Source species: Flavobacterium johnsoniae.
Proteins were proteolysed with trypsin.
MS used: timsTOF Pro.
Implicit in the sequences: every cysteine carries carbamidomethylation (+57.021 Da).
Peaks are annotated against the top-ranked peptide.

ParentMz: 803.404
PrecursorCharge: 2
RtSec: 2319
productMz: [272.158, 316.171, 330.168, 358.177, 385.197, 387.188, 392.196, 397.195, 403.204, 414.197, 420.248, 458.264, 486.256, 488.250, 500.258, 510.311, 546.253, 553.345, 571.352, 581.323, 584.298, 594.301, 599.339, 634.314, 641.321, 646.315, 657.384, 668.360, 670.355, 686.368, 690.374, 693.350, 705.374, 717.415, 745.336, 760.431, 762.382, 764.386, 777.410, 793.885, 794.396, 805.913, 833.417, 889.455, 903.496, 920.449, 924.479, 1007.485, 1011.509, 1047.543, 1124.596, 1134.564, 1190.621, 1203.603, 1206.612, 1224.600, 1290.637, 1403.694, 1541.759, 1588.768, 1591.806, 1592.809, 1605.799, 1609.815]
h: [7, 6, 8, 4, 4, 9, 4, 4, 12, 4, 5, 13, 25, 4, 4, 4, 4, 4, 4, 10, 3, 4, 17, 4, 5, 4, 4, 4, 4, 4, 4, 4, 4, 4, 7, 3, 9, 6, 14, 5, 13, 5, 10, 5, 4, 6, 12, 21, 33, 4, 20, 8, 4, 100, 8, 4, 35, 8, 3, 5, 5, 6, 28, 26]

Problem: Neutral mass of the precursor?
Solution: 1604.793 Da, i.e. (m/z − 1.00728) × 2.

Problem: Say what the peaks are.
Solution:
316.171 → b3
385.197 → b4-H2O
392.196 → y3
403.204 → b4
500.258 → b5
634.314 → y5
693.350 → y14-H2O++
762.382 → y7
794.396 → p-H2O++
833.417 → y8
920.449 → y9
1007.485 → y10
1203.603 → y12
1290.637 → y13
1605.799 → p

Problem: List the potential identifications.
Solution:
1. MALSPVSSAGALENMK (99%)

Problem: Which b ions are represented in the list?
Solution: b3, b4 and b5.